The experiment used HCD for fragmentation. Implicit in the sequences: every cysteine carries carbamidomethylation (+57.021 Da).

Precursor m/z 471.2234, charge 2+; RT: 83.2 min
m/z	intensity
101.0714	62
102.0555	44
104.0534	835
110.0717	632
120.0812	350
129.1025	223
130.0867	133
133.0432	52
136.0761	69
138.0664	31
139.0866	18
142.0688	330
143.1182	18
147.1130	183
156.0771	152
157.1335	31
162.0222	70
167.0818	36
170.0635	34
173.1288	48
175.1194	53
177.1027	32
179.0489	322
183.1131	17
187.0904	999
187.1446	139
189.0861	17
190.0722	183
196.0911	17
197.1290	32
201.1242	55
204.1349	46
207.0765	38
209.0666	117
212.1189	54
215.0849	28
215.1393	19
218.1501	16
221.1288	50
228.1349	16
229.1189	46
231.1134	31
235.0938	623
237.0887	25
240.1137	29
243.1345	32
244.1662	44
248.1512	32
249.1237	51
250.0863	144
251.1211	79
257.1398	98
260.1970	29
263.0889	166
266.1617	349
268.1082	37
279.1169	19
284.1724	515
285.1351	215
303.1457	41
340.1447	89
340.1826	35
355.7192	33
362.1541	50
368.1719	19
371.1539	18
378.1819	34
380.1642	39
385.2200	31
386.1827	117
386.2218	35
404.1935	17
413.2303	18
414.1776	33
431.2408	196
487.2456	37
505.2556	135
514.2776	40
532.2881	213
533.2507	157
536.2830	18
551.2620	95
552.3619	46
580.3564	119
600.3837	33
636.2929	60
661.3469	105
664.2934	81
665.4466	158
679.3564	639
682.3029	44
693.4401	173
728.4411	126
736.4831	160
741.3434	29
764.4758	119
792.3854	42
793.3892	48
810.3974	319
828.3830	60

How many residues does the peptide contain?
Residues: 7.

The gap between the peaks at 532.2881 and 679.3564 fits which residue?
Between the peaks lies a gap of 147.0683, matching phenylalanine (F), for which the residue mass is 147.0684.

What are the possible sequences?
MMFTFHK
Reliability: very high

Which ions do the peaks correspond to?
  104.0534 imm(M)
  679.3564 y_5
  110.0717 imm(H)
  235.0938 a_2
  284.1724 y_2
  120.0812 imm(F)
  266.1617 y_2-H2O
  810.3974 y_6
  129.1025 y_1-H2O
  285.1351 internal-FH
  532.2881 y_4
  431.2408 y_3
  147.1130 y_1
  263.0889 b_2
  533.2507 internal-FTFH
  130.0867 y_1-NH3
  386.1827 internal-TFH
  661.3469 y_5-H2O
  257.1398 internal-FH-CO
  251.1211 internal-MF-CO
  249.1237 internal-FT
  221.1288 internal-FT-CO
  362.1541 internal-MFT-H2O
  792.3854 y_6-H2O
  514.2776 y_4-H2O
  380.1642 internal-MFT
  340.1826 y_5^2+
  231.1134 internal-FT-H2O
  368.1719 internal-TFH-H2O
  279.1169 internal-MF
  413.2303 y_3-H2O

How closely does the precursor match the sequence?
Error +2.5 ppm vs. calculated m/z 471.2222.

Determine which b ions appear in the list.
b2.